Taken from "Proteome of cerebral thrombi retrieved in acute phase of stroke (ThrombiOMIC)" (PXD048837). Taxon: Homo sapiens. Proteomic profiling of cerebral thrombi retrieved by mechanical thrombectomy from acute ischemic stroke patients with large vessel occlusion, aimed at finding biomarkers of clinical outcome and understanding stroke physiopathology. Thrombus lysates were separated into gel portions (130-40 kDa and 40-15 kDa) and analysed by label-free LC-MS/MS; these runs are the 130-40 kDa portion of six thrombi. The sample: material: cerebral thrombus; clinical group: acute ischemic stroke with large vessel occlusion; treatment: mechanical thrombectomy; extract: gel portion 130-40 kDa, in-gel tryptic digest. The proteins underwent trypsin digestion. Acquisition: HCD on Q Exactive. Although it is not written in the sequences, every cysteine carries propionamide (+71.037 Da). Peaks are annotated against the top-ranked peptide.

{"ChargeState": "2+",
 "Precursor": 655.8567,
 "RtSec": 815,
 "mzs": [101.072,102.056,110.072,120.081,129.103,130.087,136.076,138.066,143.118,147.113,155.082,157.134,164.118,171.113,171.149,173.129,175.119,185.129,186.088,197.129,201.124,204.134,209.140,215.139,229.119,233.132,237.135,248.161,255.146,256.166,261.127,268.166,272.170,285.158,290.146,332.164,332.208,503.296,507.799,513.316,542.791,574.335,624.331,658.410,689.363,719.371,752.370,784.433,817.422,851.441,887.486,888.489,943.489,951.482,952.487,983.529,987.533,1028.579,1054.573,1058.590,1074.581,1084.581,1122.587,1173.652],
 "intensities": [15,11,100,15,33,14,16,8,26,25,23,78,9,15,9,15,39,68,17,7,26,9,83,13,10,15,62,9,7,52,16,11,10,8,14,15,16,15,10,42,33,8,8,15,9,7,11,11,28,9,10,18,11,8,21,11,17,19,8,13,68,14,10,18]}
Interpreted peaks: {"immonium Q": 101.072, "immonium H": 110.072, "y1": 175.119, "a2": 209.140, "b2": 237.135, "b3-H2O": 332.208, "y4": 503.296, "b5-H2O": 574.335, "y6": 719.371, "y8-H2O": 943.489, "y9": 1074.581, "y10": 1173.652}
What it could be:
- HVLT(fo)LTDQVTR, probability 85%
- none of these, probability 15%
Modified residues: formylation on T4 | Formula: C56H95N17O19 | Calculated mass: 1309.6990 Da | Share of listed intensity explained: 32% | Cleavages seen: 5 of 10 | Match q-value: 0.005 | Protein: Integrin beta-3 (ITGB3, P05106) | Residues: 218-228 | Species: Homo sapiens | Residues whose order the peaks leave open: L3-L5, T6-D7, Q8-T10